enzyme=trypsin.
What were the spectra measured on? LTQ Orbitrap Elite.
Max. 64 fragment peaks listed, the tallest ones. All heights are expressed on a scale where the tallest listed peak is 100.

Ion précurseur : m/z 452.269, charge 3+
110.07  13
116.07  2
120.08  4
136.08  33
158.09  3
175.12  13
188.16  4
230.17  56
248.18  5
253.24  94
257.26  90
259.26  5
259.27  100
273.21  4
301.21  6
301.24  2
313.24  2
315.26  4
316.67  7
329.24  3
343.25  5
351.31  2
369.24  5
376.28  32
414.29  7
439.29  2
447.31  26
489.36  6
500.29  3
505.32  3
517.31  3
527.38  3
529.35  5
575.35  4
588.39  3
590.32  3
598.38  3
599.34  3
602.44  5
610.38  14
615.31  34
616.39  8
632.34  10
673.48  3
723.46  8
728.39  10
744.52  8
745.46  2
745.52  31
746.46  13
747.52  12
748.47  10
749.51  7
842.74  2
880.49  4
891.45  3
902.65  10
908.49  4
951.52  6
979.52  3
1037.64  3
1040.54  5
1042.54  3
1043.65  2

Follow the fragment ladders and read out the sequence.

A neutral mass of 1353.785 Da follows from the precursor at m/z 452.269 with charge 3+.

y fragments, read from the C-terminus, starting with one water and one proton (19.018):
y1 376.28: +357.26 = K(+229.16)
y2 447.31: +71.03 = A
y3 610.38: +163.07 = Y
y4 723.46: +113.08 = L/I
MH+ exceeds the last y ion by 631.33, corresponding to a gap, left open

b ions: N-terminus first, starting mass one proton (1.007):
b2 517.31: +516.30 = a mass that would fit M + R, or T + W, after taking off the terminal +229.16
b3 632.34: +115.03 = D
b5 908.49: +276.15 = a mass that would fit L/I + Y
b6 979.52: +71.03 = A
Between the last b ion and the whole peptide (MH+ - H2O): 357.26 = K(+229.16)

What the steps support is {516.30}DLYAK(tmt); they leave the rest open. Mass does not tell L from I, so L stands for either.

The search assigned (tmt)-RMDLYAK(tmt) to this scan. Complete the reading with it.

516.30: (tmt)-RM, 516.305 by calculation
Peptide mass: 1353.784 Da (calculated).

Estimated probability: 98%
Annotation: 136.08: imm(Y); 230.17: tag ion; 316.67: b3^2; 376.28: y1; 447.31: y2; 500.29: b2-NH3; 517.31: b2; 610.38: y3; 615.31: b3-NH3; 632.34: b3; 723.46: y4; 728.39: b4-NH3; 880.49: a5; 891.45: b5-NH3; 908.49: b5; 951.52: y6-H2O; 979.52: b6